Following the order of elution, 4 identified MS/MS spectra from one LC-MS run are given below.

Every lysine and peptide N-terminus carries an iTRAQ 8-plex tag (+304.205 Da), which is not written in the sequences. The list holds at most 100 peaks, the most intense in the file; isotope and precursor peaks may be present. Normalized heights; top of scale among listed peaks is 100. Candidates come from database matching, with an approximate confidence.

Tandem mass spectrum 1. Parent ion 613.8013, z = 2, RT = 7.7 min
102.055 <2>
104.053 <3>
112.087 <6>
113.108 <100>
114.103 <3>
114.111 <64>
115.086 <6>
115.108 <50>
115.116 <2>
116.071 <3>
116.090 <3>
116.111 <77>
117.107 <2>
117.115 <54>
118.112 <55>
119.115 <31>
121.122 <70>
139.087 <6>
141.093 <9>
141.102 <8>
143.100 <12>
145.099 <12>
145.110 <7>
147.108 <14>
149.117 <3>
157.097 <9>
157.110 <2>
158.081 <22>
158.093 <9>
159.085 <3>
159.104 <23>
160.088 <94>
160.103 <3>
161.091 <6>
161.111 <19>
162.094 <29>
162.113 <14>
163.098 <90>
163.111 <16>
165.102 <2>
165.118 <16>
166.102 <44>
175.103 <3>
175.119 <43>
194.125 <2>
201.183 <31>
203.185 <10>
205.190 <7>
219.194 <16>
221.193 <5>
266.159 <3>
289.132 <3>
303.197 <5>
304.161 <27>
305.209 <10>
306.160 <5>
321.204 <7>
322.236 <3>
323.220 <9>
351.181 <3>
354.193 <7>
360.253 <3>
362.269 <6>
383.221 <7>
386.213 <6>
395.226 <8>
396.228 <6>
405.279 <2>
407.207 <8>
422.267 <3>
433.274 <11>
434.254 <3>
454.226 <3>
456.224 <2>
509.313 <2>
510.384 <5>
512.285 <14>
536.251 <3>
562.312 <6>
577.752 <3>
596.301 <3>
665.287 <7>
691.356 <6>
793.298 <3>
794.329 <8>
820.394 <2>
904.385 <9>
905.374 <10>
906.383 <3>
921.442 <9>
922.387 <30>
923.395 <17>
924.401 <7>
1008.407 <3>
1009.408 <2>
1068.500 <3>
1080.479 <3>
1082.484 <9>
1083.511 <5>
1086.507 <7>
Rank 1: QEEETMR (confidence 0.90)
Peak identities: 175.119 y1 +R, 306.160 y2 +M, 407.207 y3 +T, 536.251 y4 +E, 665.287 y5 +E, 794.329 y6 +E, 433.274 b1 +Q, 562.312 b2 +E, 691.356 b3 +E, 820.394 b4 +E, 921.442 b5 +T, 157.110 y1-H2O, 158.093 y1-NH3, 289.132 y2-NH3, 405.279 a1, 102.055 immonium E, 104.053 immonium M, 112.087 immonium R-NH3, 113.108 reporter, 114.103 reporter, 114.111 reporter, 115.108 reporter, 115.116 reporter, 116.111 reporter, 117.107 reporter, 117.115 reporter, 118.112 reporter, 119.115 reporter, 121.122 reporter

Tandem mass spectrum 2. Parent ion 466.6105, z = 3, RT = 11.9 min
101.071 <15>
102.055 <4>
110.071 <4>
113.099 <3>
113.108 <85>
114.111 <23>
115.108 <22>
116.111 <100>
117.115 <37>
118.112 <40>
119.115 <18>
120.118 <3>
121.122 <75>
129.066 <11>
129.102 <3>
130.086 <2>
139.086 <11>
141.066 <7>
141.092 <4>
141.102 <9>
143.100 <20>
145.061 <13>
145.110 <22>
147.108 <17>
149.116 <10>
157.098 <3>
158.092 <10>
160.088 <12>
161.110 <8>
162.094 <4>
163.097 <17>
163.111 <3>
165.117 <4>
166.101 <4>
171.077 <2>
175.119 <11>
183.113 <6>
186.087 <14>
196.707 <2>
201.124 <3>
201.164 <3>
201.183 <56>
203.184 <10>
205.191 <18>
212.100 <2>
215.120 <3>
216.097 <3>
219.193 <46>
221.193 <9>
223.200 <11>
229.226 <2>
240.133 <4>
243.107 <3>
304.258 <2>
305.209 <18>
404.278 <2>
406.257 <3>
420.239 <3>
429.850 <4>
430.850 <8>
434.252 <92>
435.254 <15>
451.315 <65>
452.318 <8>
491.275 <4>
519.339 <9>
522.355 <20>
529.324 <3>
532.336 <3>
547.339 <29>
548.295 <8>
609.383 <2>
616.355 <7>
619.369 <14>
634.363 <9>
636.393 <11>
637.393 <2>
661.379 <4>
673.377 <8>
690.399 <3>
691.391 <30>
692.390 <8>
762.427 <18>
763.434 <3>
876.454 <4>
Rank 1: EISGANAK (confidence 0.99)
Peak identities: 451.315 y1 +K, 522.355 y2 +A, 636.393 y3 +N, 434.252 b1 +E, 547.339 b2 +I, 634.363 b3 +S, 691.391 b4 +G, 762.427 b5 +A, 876.454 b6 +N, 619.369 y3-NH3, 690.399 y4-NH3, 529.324 b2-H2O, 616.355 b3-H2O, 673.377 b4-H2O, 406.257 a1, 519.339 a2, 216.097 SGA internal, 243.107 GAN internal, 102.055 immonium E, 305.209 cleaved tag, 113.108 reporter, 114.111 reporter, 115.108 reporter, 116.111 reporter, 117.115 reporter, 118.112 reporter, 119.115 reporter, 120.118 reporter, 121.122 reporter, 435.254 b1 iso1, 452.318 y1 iso1, 637.393 y3 iso1, 692.390 b4 iso1, 763.434 b5 iso1

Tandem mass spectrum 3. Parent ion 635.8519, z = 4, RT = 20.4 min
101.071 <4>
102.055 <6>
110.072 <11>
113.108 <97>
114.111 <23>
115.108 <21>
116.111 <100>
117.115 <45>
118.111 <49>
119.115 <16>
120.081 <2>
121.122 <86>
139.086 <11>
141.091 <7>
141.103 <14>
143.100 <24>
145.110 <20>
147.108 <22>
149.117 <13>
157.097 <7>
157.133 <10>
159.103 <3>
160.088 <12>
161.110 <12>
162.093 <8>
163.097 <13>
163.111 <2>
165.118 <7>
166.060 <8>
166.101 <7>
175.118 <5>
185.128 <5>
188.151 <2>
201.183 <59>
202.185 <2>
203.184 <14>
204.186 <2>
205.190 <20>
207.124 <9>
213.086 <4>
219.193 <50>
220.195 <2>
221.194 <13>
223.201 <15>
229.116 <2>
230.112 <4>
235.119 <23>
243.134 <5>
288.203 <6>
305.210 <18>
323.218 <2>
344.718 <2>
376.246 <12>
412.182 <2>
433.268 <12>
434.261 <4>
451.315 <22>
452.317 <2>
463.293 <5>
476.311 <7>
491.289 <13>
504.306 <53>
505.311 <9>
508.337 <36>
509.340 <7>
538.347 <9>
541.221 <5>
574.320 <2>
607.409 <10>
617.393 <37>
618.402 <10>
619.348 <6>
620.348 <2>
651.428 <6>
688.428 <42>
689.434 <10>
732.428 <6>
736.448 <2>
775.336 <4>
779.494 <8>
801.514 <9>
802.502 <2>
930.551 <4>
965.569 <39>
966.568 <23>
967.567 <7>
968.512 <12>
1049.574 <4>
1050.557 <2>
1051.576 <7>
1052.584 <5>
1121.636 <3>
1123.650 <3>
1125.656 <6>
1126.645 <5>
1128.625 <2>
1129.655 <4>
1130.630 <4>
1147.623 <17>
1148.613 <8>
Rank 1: AGAIAIETQPHPGEQEVGK (confidence 0.99)
Peak identities: 451.315 y1 +K, 508.337 y2 +G, 607.409 y3 +V, 736.448 y4 +E, 1050.557 y7 +GEQ, 1147.623 y8 +P, 574.320 y8²⁺, 376.246 b1 +A, 433.268 b2 +G, 504.306 b3 +A, 617.393 b4 +I, 688.428 b5 +A, 801.514 b6 +I, 930.551 b7 +E, 476.311 a3, 412.182 PGEQ internal, 541.221 PGEQE internal, 101.071 immonium Q, 102.055 immonium E, 110.072 immonium H, 305.210 cleaved tag, 113.108 reporter, 114.111 reporter, 115.108 reporter, 116.111 reporter, 117.115 reporter, 118.111 reporter, 119.115 reporter, 121.122 reporter, 452.317 y1 iso1, 505.311 b3 iso1, 509.340 y2 iso1, 618.402 b4 iso1, 689.434 b5 iso1

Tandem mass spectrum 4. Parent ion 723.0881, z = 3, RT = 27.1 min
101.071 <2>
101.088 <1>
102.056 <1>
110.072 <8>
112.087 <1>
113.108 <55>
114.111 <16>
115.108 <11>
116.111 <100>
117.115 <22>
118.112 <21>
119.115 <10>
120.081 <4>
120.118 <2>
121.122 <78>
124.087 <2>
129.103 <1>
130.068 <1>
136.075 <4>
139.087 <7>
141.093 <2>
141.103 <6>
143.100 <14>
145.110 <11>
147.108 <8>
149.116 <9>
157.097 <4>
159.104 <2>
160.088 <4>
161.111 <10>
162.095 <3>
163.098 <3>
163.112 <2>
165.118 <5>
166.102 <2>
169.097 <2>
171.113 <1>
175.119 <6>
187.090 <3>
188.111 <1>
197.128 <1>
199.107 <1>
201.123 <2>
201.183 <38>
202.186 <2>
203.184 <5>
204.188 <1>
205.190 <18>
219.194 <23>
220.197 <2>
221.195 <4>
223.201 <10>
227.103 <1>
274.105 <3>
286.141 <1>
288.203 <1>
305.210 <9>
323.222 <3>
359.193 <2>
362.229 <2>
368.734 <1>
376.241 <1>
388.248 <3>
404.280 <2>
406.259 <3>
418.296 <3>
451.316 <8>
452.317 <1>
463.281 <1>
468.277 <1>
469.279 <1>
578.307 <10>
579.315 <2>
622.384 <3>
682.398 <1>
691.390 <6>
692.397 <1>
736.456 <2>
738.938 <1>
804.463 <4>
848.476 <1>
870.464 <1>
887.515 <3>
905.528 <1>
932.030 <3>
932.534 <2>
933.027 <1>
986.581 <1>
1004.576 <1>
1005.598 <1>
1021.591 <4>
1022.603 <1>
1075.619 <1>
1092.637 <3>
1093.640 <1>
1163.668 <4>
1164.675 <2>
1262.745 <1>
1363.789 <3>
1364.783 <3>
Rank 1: TGDIITVAAGLDREK (confidence 0.99)
Peak identities: 451.316 y1 +K, 736.456 y3 +RE, 368.734 y3²⁺, 1021.591 y6 +GLD, 1092.637 y7 +A, 1163.668 y8 +A, 1262.745 y9 +V, 1363.789 y10 +T, 682.398 y10²⁺, 738.938 y11²⁺ +I, 406.259 b1 +T, 463.281 b2 +G, 578.307 b3 +D, 691.390 b4 +I, 804.463 b5 +I, 905.528 b6 +T, 1004.576 b7 +V, 1075.619 b8 +A, 887.515 b6-H2O, 986.581 b7-H2O, 102.056 immonium E, 112.087 immonium R-NH3, 305.210 cleaved tag, 113.108 reporter, 114.111 reporter, 115.108 reporter, 116.111 reporter, 117.115 reporter, 118.112 reporter, 119.115 reporter, 120.118 reporter, 121.122 reporter, 452.317 y1 iso1, 579.315 b3 iso1, 692.397 b4 iso1, 1022.603 y6 iso1, 1093.640 y7 iso1, 1164.675 y8 iso1, 1364.783 y10 iso1

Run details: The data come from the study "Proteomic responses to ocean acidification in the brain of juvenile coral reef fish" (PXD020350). Source organism: Acanthochromis polyacanthus. The sample: material: whole brain; time: juvenile, 5 weeks old; extract: protein, tryptic peptides, SCX fractionated; mixed channels: control and elevated CO2 (short-term, long-term, inter-generational) for sensitive and tolerant parental phenotypes. The proteins had been digested by trypsin. Which instrument? Q Exactive HF.